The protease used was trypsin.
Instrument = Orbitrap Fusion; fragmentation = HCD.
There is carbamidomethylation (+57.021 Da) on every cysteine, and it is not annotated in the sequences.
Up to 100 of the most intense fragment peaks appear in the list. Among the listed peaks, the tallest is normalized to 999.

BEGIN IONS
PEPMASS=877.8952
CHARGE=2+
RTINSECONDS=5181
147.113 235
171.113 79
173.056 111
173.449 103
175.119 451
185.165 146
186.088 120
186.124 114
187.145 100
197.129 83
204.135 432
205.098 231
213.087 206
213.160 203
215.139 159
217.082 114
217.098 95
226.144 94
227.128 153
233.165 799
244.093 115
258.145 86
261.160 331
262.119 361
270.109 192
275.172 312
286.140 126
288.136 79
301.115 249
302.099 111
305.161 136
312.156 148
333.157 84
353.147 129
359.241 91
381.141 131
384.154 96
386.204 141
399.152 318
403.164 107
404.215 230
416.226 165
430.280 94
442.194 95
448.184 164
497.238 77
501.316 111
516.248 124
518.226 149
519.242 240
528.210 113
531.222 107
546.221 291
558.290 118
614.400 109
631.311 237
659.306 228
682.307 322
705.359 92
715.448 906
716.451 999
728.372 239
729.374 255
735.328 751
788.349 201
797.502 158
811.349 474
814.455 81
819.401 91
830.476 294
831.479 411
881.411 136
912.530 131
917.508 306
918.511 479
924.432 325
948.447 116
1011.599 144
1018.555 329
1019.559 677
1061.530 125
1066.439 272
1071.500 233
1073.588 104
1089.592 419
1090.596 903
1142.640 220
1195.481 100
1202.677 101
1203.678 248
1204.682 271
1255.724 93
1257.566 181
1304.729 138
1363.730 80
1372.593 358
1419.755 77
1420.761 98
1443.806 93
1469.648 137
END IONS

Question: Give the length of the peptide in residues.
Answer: 16 amino acid residues.

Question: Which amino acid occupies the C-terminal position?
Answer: It is lysine (K).

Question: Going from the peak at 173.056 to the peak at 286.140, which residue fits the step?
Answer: The distance between the peaks is 113.084, which fits the residue mass of leucine or isoleucine (L/I), 113.084.

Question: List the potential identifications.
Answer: DGLPDGEFIEYDEAGK
Certainty: near certain

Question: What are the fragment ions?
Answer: 147.113 [y1], 204.135 [y2], 275.172 [y3], 404.215 [y4], 519.242 [y5], 682.307 [y6], 811.349 [y7], 924.432 [y8], 1071.500 [y9], 1257.566 [y11], 1372.593 [y12], 1469.648 [y13], 735.328 [y13²⁺], 173.056 [b2], 286.140 [b3], 186.124 [y2-H2O], 386.204 [y4-H2O], 258.145 [a3], 270.109 [int PDG], 302.099 [int DGE], 399.152 [int PDGE], 546.221 [int PDGEF], 659.306 [int PDGEFI]

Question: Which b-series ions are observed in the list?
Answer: b2 and b3.